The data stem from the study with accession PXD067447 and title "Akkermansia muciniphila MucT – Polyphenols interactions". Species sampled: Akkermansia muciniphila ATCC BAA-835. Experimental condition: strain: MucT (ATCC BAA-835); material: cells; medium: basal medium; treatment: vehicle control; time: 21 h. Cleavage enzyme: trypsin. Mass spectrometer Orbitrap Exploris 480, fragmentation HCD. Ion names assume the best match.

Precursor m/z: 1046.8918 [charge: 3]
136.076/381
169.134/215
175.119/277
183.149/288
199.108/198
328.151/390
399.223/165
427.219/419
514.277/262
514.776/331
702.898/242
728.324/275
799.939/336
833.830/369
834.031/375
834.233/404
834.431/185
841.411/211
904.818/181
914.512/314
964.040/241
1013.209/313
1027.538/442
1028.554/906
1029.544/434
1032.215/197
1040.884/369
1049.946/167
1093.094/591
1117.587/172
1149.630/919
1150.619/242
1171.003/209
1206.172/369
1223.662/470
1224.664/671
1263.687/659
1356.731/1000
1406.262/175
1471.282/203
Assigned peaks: 175.119: y1 | 702.898: y12(2+) | 799.939: y14(2+) | 914.512: y16(2+) | 964.040: y17(2+) | 1093.094: y19(2+) | 1149.630: y20(2+) | 1206.172: y21(2+) | 1263.687: y22(2+) | 1356.731: y23(2+) | 1406.262: y24(2+) | 1013.209: y26(3+) | 199.108: b2 | 328.151: b3 | 427.219: b4 | 728.324: b6 | 841.411: b7 | 399.223: a4 | 1040.884: precursor-18(3+)
Peptide call: TPEVWDILEEVTKGHPVMLNRAPTLHR, 99%
PTMs: none
Chemical formula: C140H224N40O40S
Error: +2.9 ppm
Species: Akkermansia muciniphila
Measured neutral mass: 3137.654 Da